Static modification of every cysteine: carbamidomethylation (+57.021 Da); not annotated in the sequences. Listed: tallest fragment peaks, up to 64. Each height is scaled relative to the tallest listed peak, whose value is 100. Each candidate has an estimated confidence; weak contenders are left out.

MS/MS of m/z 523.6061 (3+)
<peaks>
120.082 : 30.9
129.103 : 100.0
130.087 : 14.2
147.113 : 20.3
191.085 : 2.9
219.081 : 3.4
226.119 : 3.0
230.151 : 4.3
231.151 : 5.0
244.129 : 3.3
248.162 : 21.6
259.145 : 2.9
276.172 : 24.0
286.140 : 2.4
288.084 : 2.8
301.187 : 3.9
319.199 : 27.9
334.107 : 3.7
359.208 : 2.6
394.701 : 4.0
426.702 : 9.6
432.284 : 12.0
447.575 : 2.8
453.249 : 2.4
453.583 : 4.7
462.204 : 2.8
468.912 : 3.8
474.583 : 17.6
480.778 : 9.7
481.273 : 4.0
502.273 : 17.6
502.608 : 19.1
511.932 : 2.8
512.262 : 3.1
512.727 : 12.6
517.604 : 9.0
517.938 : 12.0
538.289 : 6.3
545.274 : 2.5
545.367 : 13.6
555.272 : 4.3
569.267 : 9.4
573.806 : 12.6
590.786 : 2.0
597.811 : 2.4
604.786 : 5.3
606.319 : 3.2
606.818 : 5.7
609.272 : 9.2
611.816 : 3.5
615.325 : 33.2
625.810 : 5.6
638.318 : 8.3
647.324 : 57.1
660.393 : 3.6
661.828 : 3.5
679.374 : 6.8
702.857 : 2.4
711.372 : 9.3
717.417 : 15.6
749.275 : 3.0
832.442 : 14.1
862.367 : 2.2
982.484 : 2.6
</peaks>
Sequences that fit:
  FKM[+15.9949]ADKDGDLIATK (confident, 99%)
Calculated mass: 1567.7916 Da; Explained intensity: 89%; Bond coverage: 13 of 13; Source protein: Calumenin (CALU, O43852); Position in protein: 160-173; Taxon: Homo sapiens
Fragment ions:
mz,ion
147.11,y1
248.16,y2
319.20,y3
432.28,y4
545.37,y5
660.39,y6
717.42,y7
359.21,y7²⁺
832.44,y8
480.78,y9²⁺
538.29,y10²⁺
573.81,y11²⁺
647.32,y12²⁺
711.37,y13²⁺
474.58,y13³⁺
276.17,b2
609.27,b5
426.70,b7²⁺
512.73,b9²⁺
569.27,b10²⁺
625.81,b11²⁺
129.10,y1-H2O
130.09,y1-NH3
230.15,y2-H2O
301.19,y3-H2O
615.33,y12-CH4SO²⁺
638.32,y12-H2O²⁺
679.37,y13-CH4SO²⁺
259.15,b2-NH3
545.27,b5-CH4SO
502.27,precursor-CH4SO³⁺
517.60,precursor-H2O³⁺
191.09,int M[+15.9949]A-CO
219.08,int M[+15.9949]A
244.13,int DK
286.14,int GDL
288.08,int DGD
334.11,int M[+15.9949]AD
462.20,int KM[+15.9949]AD
120.08,immonium F
502.61,precursor-CH4SO³⁺ 13C
517.94,precursor-H2O³⁺ 13C

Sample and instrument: The sample originates from Homo sapiens. enzyme=trypsin. Precursors were fragmented using HCD.